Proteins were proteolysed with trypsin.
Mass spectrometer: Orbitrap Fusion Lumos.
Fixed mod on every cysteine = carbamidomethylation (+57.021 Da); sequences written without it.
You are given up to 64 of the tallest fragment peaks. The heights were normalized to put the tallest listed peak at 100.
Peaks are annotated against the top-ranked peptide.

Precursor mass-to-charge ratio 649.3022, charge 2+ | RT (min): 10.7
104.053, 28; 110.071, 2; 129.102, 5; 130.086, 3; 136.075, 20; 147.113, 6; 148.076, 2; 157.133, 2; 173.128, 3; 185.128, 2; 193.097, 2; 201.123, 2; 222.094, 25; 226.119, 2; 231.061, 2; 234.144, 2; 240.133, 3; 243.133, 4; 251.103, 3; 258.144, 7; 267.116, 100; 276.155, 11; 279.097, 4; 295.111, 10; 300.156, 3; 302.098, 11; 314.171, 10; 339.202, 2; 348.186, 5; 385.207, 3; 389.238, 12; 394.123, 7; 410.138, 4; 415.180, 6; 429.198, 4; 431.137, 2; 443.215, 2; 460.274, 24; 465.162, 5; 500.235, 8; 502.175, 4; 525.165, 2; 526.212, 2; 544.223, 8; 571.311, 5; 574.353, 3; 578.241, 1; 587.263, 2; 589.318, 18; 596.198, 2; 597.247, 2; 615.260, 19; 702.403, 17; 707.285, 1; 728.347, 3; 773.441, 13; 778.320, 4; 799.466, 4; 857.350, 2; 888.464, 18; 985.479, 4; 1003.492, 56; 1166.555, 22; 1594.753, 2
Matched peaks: 104.053 Imm-M | 129.102 y1-H2O | 130.086 y1-NH3 | 136.075 Imm-Y | 147.113 y1 | 157.133 internal AI-CO | 185.128 internal AI | 231.061 internal DD | 243.133 internal IE | 251.103 internal YD-CO | 258.144 y2-H2O | 267.116 a2 | 276.155 y2 | 279.097 internal YD | 295.111 b2 | 300.156 internal DAI | 302.098 internal DDA | 314.171 internal AIE | 385.207 internal AIEA | 389.238 y3 | 394.123 internal YDD | 410.138 b3 | 415.180 internal DDAI | 429.198 internal DAIE | 443.215 internal EAIE | 460.274 y4 | 465.162 internal YDDA | 525.165 b4 | 571.311 y5-H2O | 589.318 y5 | 596.198 b5 | 702.403 y6 | 773.441 y7 | 888.464 y8 | 985.479 y9-H2O | 1003.492 y9 | 1166.555 y10
Top candidate: MYDDAIEAIEK
Estimated confidence: very strong
Theoretical neutral mass: 1296.5908 Da; Mass error: -0.7 ppm; Explained intensity: 79%; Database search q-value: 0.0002; Observed mass: 1296.590 Da; Order not fixed by the main ion series: none